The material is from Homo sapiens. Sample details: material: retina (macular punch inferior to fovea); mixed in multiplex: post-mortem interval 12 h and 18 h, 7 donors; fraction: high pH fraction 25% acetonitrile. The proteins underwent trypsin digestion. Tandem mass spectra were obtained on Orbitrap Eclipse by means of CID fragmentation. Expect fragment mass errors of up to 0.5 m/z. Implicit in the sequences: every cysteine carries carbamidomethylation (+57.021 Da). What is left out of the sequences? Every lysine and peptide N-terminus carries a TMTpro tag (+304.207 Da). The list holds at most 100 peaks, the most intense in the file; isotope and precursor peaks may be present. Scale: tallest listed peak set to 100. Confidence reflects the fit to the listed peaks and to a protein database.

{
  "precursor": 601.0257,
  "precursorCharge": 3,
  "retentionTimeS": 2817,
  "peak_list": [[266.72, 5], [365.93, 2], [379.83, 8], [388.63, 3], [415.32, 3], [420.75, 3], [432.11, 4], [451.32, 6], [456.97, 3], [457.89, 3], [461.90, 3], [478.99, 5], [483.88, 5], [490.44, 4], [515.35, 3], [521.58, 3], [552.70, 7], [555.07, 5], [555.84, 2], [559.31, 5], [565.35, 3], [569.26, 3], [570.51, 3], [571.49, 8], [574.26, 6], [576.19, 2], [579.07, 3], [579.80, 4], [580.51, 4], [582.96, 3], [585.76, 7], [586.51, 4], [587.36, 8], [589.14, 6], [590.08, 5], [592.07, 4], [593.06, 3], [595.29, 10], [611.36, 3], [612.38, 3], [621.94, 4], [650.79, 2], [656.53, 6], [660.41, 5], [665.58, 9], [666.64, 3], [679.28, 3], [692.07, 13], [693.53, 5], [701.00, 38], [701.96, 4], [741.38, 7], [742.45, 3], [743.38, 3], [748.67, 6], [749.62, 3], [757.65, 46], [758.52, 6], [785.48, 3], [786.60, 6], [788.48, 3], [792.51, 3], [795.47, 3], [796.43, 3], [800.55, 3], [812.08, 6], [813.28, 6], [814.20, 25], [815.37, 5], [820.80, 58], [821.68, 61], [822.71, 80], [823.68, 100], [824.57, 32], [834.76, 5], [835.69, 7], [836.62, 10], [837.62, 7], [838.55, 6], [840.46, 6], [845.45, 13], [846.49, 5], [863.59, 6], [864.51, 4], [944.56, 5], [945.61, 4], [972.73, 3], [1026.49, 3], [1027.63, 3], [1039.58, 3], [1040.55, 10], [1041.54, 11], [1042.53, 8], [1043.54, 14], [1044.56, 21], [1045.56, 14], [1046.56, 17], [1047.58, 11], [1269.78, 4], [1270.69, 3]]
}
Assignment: ARPEVVGQTSALLR, high
PTMs: only the fixed ones; Molecular formula: C72[13C]7H138N22[15N]2O23; Theoretical neutral mass: 1800.0542 Da; Precursor mass error: +0.6 ppm; Share of listed intensity explained: 21%; Bond coverage: 11 of 13; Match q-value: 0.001; Source protein: Retinol-binding protein 3 (RBP3, P10745); Cleavage: one end was not made by the enzyme
Annotated peaks:
559.31: y5
595.29: parent-H2O+++
660.41: y6
665.58: b10++
692.07: b11-H2O++
701.00: b11++
757.65: b12++
788.48: y7
814.20: b13++
845.45: y8
846.49: y8 M+1
944.56: y9
1043.54: y10
1269.78: y12
1270.69: y12 M+1